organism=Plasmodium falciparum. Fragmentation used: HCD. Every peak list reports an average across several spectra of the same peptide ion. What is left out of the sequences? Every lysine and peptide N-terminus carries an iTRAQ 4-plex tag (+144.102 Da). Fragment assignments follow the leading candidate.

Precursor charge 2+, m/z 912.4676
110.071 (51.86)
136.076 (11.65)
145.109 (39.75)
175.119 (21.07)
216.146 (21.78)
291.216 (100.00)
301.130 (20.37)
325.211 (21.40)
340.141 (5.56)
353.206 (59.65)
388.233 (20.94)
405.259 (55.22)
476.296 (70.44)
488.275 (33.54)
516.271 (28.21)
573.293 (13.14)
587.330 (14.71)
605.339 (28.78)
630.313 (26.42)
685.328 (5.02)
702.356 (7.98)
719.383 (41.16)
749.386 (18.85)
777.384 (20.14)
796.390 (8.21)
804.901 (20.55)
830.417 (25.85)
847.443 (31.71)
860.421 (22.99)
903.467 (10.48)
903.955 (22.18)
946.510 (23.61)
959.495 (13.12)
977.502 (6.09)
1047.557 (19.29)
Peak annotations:
291.216,y1 +K
405.259,y2 +N
476.296,y3 +A
605.339,y4 +E
719.383,y5 +N
847.443,y6 +Q
946.510,y7 +V
1047.557,y8 +T
804.901,y13^2+
216.146,b1 +A
353.206,b2 +H
516.271,b3 +Y
573.293,b4 +G
630.313,b5 +G
777.384,b6 +F
977.502,b8 +TV
388.233,y2-NH3
587.330,y4-H2O
702.356,y5-NH3
830.417,y6-NH3
796.390,y13-NH3^2+
860.421,b7-H2O
959.495,b8-H2O
325.211,a2
488.275,a3
749.386,a6
903.467,p-H2O^2+
903.955,p-NH3^2+
301.130,internal HY
110.071,Imm-H
136.076,Imm-Y
145.109,whole tag
Candidate: AHYGGFTVQNEANK
Estimated probability: 99%
Formula: C75[13C]6H122N22[15N]2O24
Calculated mass: 1822.9206 Da
Backbone bonds with an ion: 13 of 13